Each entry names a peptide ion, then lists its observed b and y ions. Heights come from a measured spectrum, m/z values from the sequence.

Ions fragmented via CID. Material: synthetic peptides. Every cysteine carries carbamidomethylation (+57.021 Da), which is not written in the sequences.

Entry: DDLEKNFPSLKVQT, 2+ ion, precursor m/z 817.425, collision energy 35
[
    231.061 : 3 (b2)
    248.124 : 3 (y2)
    344.145 : 9 (b3)
    347.193 : 5 (y3)
    460.266 : 1 (y8^2+)
    473.188 : 17 (b4)
    475.287 : 24 (y4)
    480.227 : 1 (b8^2+)
    517.287 : 1 (y9^2+)
    581.335 : 21 (y10^2+)
    588.372 : 8 (y5)
    601.283 : 6 (b5)
    644.333 : 4 (b11^2+)
    645.856 : 9 (y11^2+)
    675.404 : 11 (y6)
    693.867 : 31 (b12^2+)
    702.398 : 82 (y12^2+)
    715.326 : 22 (b6)
    757.896 : 90 (b13^2+)
    759.912 : 57 (y13^2+)
    772.456 : 100 (y7)
    862.394 : 56 (b7)
    919.525 : 34 (y8)
    959.447 : 6 (b8)
    1033.568 : 40 (y9)
    1046.479 : 6 (b9)
    1159.563 : 37 (b10)
    1161.663 : 18 (y10)
    1287.658 : 36 (b11)
    1290.705 : 4 (y11)
    1386.726 : 30 (b12)
    1403.789 : 1 (y12)
    1514.785 : 1 (b13)
]

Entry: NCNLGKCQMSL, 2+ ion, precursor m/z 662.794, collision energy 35
[
    219.134 : 26 (y2)
    275.081 : 32 (b2)
    344.166 : 6 (b6^2+)
    350.174 : 20 (y3)
    389.124 : 25 (b3)
    412.194 : 5 (y7^2+)
    424.181 : 5 (b7^2+)
    478.233 : 17 (y4)
    488.210 : 37 (b8^2+)
    502.208 : 86 (b4)
    525.757 : 9 (y9^2+)
    553.731 : 92 (b9^2+)
    559.229 : 31 (b5)
    597.247 : 100 (b10^2+)
    638.264 : 35 (y5)
    687.324 : 15 (b6)
    766.359 : 11 (y6)
    823.380 : 94 (y7)
    847.355 : 21 (b7)
    936.464 : 27 (y8)
    975.414 : 42 (b8)
    1050.507 : 39 (y9)
    1106.454 : 66 (b9)
    1193.486 : 1 (b10)
    1210.538 : 1 (y10)
]

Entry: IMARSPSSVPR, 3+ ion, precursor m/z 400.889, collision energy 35
[
    175.119 : 1 (y1)
    186.124 : 1 (y3^2+)
    236.639 : 1 (b4^2+)
    245.132 : 8 (b2)
    272.172 : 3 (y2)
    273.156 : 1 (y5^2+)
    280.155 : 1 (b5^2+)
    316.169 : 1 (b3)
    321.682 : 3 (y6^2+)
    328.681 : 2 (b6^2+)
    365.198 : 1 (y7^2+)
    371.240 : 1 (y3)
    372.197 : 3 (b7^2+)
    415.713 : 1 (b8^2+)
    443.249 : 2 (y8^2+)
    458.272 : 3 (y4)
    465.247 : 1 (b9^2+)
    472.270 : 1 (b4)
    478.767 : 100 (y9^2+)
    513.774 : 1 (b10^2+)
    544.287 : 20 (y10^2+)
    559.302 : 1 (b5)
    642.357 : 1 (y6)
    656.355 : 1 (b6)
    729.389 : 1 (y7)
    743.387 : 1 (b7)
    830.419 : 1 (b8)
    929.487 : 1 (b9)
]

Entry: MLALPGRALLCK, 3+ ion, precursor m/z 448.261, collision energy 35
[
    147.113 : 1 (y1)
    245.132 : 39 (b2)
    267.159 : 1 (y4^2+)
    307.143 : 1 (y2)
    316.169 : 12 (b3)
    370.218 : 1 (b7^2+)
    380.729 : 1 (y6^2+)
    405.736 : 1 (b8^2+)
    409.239 : 1 (y7^2+)
    420.228 : 1 (y3)
    429.253 : 6 (b4)
    457.766 : 33 (y8^2+)
    518.820 : 1 (b10^2+)
    533.312 : 1 (y4)
    583.327 : 1 (b6)
    598.836 : 1 (b11^2+)
    604.349 : 1 (y5)
    606.368 : 100 (y11^2+)
    739.428 : 1 (b7)
    760.450 : 1 (y6)
    810.465 : 1 (b8)
    817.471 : 1 (y7)
    914.524 : 1 (y8)
    1036.634 : 1 (b10)
]

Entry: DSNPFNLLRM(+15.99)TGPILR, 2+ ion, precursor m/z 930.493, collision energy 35
[
    288.203 : 1 (y2)
    317.109 : 1 (b3)
    401.287 : 1 (y3)
    414.162 : 1 (b4)
    480.276 : 1 (y8^2+)
    498.340 : 3 (y4)
    529.275 : 1 (b9^2+)
    555.361 : 9 (y5)
    561.230 : 2 (b5)
    593.360 : 1 (y10^2+)
    602.793 : 1 (b10^2+)
    650.382 : 1 (y11^2+)
    653.316 : 1 (b11^2+)
    656.409 : 5 (y6)
    675.273 : 1 (b6)
    681.827 : 1 (b12^2+)
    723.916 : 1 (y12^2+)
    730.354 : 1 (b13^2+)
    772.443 : 6 (y13^2+)
    786.896 : 2 (b14^2+)
    788.357 : 4 (b7)
    803.444 : 4 (y7)
    829.464 : 2 (y14^2+)
    872.980 : 100 (y15^2+)
    901.441 : 8 (b8)
    959.545 : 1 (y8)
    1057.542 : 5 (b9)
    1072.630 : 1 (y9)
    1185.714 : 1 (y10)
    1204.578 : 1 (b10)
    1299.757 : 1 (y11)
    1305.626 : 2 (b11)
    1362.647 : 3 (b12)
    1446.825 : 1 (y12)
    1459.700 : 1 (b13)
    1543.878 : 1 (y13)
    1572.784 : 1 (b14)
    1657.921 : 1 (y14)
    1685.868 : 5 (b15)
]

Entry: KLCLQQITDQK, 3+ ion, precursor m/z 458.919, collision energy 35
[
    138.089 : 1 (y2^2+)
    147.113 : 4 (y1)
    242.186 : 6 (b2)
    246.127 : 5 (y4^2+)
    258.154 : 5 (b4^2+)
    275.171 : 8 (y2)
    302.669 : 8 (y5^2+)
    322.183 : 33 (b5^2+)
    366.698 : 12 (y6^2+)
    386.213 : 54 (b6^2+)
    390.198 : 14 (y3)
    402.217 : 17 (b3)
    430.727 : 9 (y7^2+)
    442.755 : 100 (b7^2+)
    487.269 : 7 (y8^2+)
    491.246 : 95 (y4)
    493.279 : 19 (b8^2+)
    515.301 : 18 (b4)
    550.792 : 6 (b9^2+)
    567.285 : 10 (y9^2+)
    604.330 : 39 (y5)
    614.821 : 17 (b10^2+)
    643.360 : 16 (b5)
    732.389 : 20 (y6)
    771.418 : 24 (b6)
    860.447 : 1 (y7)
    884.502 : 2 (b7)
    985.550 : 1 (b8)
    1100.577 : 1 (b9)
]